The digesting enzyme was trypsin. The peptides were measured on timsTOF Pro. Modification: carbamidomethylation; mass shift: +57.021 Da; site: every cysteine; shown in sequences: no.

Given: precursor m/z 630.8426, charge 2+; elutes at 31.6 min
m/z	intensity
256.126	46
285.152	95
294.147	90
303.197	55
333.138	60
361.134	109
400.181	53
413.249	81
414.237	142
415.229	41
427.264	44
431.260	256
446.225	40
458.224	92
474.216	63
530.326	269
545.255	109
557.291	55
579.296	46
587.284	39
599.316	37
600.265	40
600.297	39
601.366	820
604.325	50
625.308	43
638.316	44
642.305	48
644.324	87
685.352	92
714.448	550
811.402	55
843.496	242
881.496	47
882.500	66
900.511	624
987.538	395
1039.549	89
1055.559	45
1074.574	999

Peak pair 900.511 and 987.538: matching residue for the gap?
It works out to 87.027, which fits serine (S) (residue mass 87.032).

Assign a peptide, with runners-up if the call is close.
SVSSGEIAVQGVK, very strong

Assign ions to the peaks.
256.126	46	b3-H2O
285.152	95	internal VQG
294.147	90	none
303.197	55	y3
333.138	60	none
361.134	109	internal SSGE
400.181	53	b5-H2O
413.249	81	y4-H2O
414.237	142	y4-NH3
415.229	41	none
427.264	44	none
431.260	256	y4
446.225	40	none
458.224	92	none
474.216	63	none
530.326	269	y5
545.255	109	none
557.291	55	none
579.296	46	none
587.284	39	none
599.316	37	none
600.265	40	none
600.297	39	none
601.366	820	y6
604.325	50	none
625.308	43	none
638.316	44	none
642.305	48	b7-H2O
644.324	87	none
685.352	92	none
714.448	550	y7
811.402	55	none
843.496	242	y8
881.496	47	none
882.500	66	y9-H2O
900.511	624	y9
987.538	395	y10
1039.549	89	none
1055.559	45	none
1074.574	999	y11